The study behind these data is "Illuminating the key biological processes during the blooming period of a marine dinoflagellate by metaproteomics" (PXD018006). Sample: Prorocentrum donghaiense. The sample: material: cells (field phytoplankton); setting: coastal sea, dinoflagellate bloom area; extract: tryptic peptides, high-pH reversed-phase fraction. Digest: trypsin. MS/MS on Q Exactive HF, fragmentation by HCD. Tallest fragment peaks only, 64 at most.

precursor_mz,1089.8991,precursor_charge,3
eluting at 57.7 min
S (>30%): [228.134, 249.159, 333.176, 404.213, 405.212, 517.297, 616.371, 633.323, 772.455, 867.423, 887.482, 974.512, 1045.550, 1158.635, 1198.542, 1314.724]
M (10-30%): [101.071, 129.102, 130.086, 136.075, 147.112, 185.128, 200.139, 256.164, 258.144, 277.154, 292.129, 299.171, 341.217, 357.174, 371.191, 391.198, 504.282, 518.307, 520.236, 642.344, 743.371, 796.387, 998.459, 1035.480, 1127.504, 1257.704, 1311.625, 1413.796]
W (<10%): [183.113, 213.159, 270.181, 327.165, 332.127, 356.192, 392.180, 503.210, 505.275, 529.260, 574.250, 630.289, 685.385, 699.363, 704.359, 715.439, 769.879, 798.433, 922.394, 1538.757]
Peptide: LYQVEYAM[Oxidation]EAINLAGSTVGVLAADGVVLAGEK - 90%
Modifications: oxidation on M8; Chemical formula: C145H235N35O48S; Monoisotopic mass: 3266.6744 Da; Explained intensity: 60%; Bond coverage: 14 of 31; Protein: Proteasome subunit alpha type (PCOR1329_LOCUS74606, A0ABN9XD43); Position in protein: 57-88; Order not fixed by the main ion series: L1-Y2, M8-A23, G30-E31
Marked peaks: immonium Q at 101.071, y1-H2O at 129.102, y1-NH3 at 130.086, immonium Y at 136.075, y1 at 147.112, internal AI at 185.128, internal QV-CO at 200.139, internal VL at 213.159, internal QV at 228.134, a2 at 249.159, internal VGV at 256.164, y2-H2O at 258.144, internal GVL at 270.181, b2 at 277.154, internal YQ at 292.129, internal AIN at 299.171, y3 at 333.176, internal INL at 341.217, internal NLAG at 356.192, internal QVE at 357.174, internal LAAD at 371.191, internal YQV at 391.198, internal VEY at 392.180, y4 at 404.213, b3 at 405.212, b4 at 504.282, y5 at 517.297, internal YQVE at 520.236, y6 at 616.371, b5 at 633.323, y7 at 715.439, y8 at 772.455, b6 at 796.387, b7 at 867.423, y9 at 887.482